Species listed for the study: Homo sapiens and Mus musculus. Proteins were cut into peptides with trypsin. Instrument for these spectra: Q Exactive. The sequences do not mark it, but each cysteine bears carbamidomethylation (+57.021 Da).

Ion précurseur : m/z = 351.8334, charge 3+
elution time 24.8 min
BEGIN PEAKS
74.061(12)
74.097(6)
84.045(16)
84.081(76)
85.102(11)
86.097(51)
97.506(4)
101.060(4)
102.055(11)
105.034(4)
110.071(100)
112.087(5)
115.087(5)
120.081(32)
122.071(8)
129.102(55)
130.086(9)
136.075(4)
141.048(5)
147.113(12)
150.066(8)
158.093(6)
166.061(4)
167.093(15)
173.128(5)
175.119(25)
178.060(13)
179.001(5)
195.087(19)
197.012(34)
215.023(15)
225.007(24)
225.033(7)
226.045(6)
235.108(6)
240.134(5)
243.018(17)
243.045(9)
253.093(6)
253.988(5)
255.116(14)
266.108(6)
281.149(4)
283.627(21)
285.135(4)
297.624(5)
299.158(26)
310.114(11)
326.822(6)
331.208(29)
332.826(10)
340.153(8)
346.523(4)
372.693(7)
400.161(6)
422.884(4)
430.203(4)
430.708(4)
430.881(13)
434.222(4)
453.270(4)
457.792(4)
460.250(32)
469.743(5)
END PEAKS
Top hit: GHDFHEGVR - 0.99
Modified residues: none
Molecular formula: C45H64N16O14
Precursor error: -0.4 ppm
Explained intensity: 40%
Bond coverage: 7 of 8
Observed mass: 1052.478 Da
Peaks accounted for:
84.045	imm E-H2O
102.055	imm E
110.071	imm H
112.087	imm R-NH3
120.081	imm F
158.093	y1-NH3
167.093	a2
175.119	y1
195.087	b2
297.624	b5++
299.158	y5++
310.114	b3
331.208	y3
332.826	y8+++
372.693	y6++
400.161	HDF internal
430.203	y7++
430.708	y7++ isotope
460.250	y4